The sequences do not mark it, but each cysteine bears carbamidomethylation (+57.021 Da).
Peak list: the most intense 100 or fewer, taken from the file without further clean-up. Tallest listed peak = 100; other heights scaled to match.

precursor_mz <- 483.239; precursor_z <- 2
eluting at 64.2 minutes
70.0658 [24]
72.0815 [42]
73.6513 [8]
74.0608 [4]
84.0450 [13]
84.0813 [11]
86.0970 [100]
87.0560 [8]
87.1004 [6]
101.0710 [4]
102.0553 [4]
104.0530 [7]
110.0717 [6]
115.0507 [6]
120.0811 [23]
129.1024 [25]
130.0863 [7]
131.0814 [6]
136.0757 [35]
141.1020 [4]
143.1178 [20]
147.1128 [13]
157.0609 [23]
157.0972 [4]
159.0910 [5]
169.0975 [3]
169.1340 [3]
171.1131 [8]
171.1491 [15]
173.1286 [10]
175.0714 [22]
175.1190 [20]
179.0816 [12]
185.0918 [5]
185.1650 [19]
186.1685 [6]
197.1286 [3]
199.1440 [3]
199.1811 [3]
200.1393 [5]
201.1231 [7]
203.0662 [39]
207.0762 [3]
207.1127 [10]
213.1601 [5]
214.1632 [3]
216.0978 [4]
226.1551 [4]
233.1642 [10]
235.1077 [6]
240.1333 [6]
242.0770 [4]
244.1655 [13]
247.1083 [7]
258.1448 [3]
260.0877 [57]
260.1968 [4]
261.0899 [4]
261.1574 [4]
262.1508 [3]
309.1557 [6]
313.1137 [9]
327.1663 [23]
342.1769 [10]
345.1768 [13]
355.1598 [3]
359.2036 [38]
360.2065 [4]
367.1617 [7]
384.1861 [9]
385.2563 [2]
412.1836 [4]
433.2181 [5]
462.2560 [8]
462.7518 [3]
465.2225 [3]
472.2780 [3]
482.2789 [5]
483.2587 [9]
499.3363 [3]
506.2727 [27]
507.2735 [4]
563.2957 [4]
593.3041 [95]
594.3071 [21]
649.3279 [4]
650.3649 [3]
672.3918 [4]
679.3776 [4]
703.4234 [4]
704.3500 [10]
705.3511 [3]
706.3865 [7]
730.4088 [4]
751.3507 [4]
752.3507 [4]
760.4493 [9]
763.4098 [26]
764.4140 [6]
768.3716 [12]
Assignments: immonium Q-NH3 (84.0450) | immonium K-NH3 (84.0813) | immonium L/I (86.0970) | immonium N (87.0560) | immonium L/I 13C (87.1004) | immonium Q (101.0710) | immonium F (120.0811) | y(1)-H2O (129.1024) | y(1)-NH3 (130.0863) | y(1) (147.1128) | b(3)-H2O (242.0770) | b(3) (260.0877) | b(3) 13C (261.0899) | y(2) (261.1574) | b(4)-H2O (355.1598) | y(5) (593.3041) | y(5) 13C (594.3071) | y(6) (706.3865)
Top hit: GSDLFGQNK
Probability correct: 85%
Lower-ranked matches: anything else [15%]
Calculated monoisotopic mass: 964.4614 Da
Explained intensity: 35%
Cleavages seen: 4 of 8
Protein match: Vacuolar protein sorting-associated protein 45 (NEMVEDRAFT_v1g229729, A7S9U5)
Residues: 435-443
Neutral mass: 964.463 Da
Stretches of unproven order: G1-D3, F5-Q7

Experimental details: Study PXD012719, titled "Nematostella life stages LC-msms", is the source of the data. Source organism: Nematostella vectensis. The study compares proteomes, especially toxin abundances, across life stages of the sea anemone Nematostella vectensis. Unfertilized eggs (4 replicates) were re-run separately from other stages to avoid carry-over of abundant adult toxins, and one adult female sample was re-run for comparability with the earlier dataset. Protein cleavage by trypsin. Mass spectrometer Q Exactive, fragmentation HCD.